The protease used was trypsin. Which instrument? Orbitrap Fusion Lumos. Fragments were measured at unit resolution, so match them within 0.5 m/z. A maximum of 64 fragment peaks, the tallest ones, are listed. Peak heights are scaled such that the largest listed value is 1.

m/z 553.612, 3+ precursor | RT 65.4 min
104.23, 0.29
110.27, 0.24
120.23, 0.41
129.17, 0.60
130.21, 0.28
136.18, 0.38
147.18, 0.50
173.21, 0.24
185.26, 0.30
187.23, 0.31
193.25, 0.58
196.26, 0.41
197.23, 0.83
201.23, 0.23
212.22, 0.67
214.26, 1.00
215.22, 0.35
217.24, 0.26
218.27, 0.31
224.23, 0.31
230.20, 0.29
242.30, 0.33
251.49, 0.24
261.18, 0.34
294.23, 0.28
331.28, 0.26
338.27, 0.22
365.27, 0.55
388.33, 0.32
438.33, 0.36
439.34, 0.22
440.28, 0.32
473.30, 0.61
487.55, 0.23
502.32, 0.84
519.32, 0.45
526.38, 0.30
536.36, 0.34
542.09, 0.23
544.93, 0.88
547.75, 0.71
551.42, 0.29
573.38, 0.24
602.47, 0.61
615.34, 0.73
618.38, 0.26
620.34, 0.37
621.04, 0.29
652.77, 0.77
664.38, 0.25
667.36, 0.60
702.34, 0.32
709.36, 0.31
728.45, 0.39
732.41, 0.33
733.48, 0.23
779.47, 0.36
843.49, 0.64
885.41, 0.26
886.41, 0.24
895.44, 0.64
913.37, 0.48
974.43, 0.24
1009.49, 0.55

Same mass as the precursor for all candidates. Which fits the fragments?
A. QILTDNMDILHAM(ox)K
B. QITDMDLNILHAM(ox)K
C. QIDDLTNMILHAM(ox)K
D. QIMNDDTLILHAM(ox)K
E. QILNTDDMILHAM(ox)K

Answer: A, QILTDNMDILHAM(ox)K.

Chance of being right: 0.99
Ion assignments:
  104.23 imm(M)
  110.27 imm(H)
  129.17 y1-H2O
  147.18 y1
  214.26 a2
  224.23 b2-H2O
  242.30 b2
  294.23 y2
  338.27 b3-NH3
  365.27 y3
  438.33 b4-H2O
  473.30 y12^3
  502.32 y4
  544.93 y9^2
  547.75 p-H2O^3
  602.47 y10^2
  615.34 y5
  652.77 y11^2
  667.36 b6-H2O
  709.36 y12^2
  728.45 y6
  843.49 y7
  974.43 y8